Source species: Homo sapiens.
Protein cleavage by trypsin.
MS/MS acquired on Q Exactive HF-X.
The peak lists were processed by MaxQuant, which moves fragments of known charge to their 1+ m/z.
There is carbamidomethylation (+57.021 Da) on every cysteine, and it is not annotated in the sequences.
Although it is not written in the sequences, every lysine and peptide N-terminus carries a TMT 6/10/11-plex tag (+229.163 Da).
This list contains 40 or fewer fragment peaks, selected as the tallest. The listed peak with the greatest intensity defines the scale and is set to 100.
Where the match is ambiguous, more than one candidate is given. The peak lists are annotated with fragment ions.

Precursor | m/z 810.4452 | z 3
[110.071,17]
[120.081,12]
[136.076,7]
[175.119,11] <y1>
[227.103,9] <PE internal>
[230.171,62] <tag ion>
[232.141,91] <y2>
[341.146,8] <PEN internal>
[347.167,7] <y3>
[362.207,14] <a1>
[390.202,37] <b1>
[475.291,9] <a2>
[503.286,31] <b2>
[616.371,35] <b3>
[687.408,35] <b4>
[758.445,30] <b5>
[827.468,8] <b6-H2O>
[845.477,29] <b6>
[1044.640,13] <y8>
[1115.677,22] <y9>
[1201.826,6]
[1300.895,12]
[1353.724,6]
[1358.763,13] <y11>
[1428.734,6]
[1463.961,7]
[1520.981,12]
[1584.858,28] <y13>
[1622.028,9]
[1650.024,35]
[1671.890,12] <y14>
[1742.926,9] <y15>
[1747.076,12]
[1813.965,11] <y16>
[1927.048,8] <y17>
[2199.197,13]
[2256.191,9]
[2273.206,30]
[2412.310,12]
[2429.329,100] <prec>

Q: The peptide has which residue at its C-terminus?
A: Arginine [R].

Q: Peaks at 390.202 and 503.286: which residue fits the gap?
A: Observed difference: 113.084. Matching residue: leucine or isoleucine (L/I). Residue mass: 113.084.

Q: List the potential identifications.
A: CLLAASPENEAGGLKLDGR (prob. 99%)